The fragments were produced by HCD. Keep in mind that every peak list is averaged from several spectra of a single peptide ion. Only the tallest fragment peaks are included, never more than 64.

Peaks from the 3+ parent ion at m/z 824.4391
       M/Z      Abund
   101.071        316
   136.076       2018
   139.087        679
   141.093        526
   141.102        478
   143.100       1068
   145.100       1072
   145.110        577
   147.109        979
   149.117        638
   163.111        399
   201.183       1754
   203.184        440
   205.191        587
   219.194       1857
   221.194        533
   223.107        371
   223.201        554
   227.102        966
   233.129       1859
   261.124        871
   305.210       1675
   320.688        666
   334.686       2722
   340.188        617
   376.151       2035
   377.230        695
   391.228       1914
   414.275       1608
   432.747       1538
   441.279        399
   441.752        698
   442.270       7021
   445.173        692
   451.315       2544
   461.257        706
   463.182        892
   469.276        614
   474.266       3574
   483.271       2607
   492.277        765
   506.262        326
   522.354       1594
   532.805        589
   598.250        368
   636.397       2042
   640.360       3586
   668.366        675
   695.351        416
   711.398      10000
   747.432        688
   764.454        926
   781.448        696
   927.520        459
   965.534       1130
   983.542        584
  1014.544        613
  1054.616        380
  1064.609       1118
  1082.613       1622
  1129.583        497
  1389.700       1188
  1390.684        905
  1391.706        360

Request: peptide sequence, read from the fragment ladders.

Precursor (3+) at m/z 824.4391: neutral mass 2470.295 Da.

Here is the y series, read from the C-terminus and starting from water plus a proton (19.018):
y1 451.315: +432.297 = K(+304.21)
y2 522.354: +71.039 = A
y3 636.397: +114.043 = N
y4 764.454: +128.057 = Q
y5 927.520: +163.066 = Y
y6 1014.544: +87.024 = S
y7 1129.583: +115.039 = D
y9 1389.700: +260.117 = possibly L/I + M(+15.99), or P + Y (order not shown)
Between the last y ion and the whole peptide (MH+): 1081.60 = a stretch of undetermined residues

For the b series, read from the N-terminus and start from a proton (1.007):
b1 442.270: +441.263 = H with the terminal +304.21
b3 668.366: +226.096 = possibly E + P (order not shown)
b4 781.448: +113.082 = L/I
b6 983.542: +202.094 = possibly A + M, or C + V, or T + T (order not shown)
b7 1082.613: +99.071 = V

Together the steps give (itraq8)-H[226.096 Da]L[202.094 Da]V[260.117 Da]DSYQNAK(itraq8), with each open stretch written as its mass. L is written for L/I.

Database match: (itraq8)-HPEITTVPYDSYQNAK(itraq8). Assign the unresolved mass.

PE weighs 226.095, for the gap of 226.096.
TT weighs 202.095, for the gap of 202.094.
PY weighs 260.116, for the gap of 260.117.
The whole peptide comes to 2470.295 Da, against 2470.295 measured.

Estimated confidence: 99%
Labelled peaks: 451.315 is y1+, 522.354 is y2+, 636.397 is y3+, 764.454 is y4+, 927.520 is y5+, 1014.544 is y6+, 1129.583 is y7+, 1389.700 is y9+, 695.351 is y9++, 442.270 is b1+, 668.366 is b3+, 334.686 is b3++, 781.448 is b4+, 391.228 is b4++, 441.752 is b5++, 983.542 is b6+, 492.277 is b6++, 1082.613 is b7+, 747.432 is y4-NH3+, 432.747 is b5-H2O++, 965.534 is b6-H2O+, 483.271 is b6-H2O++, 1064.609 is b7-H2O+, 532.805 is b7-H2O++, 414.275 is a1+, 1054.616 is a7+, 227.102 is int PE, 233.129 is int PY-CO, 261.124 is int PY, 340.188 is int PEI, 376.151 is int PYD, 463.182 is int PYDS, 101.071 is Q immonium, 136.076 is Y immonium, 305.210 is tag ion, 1390.684 is y9+ isotope, 1391.706 is y9+ 2nd isotope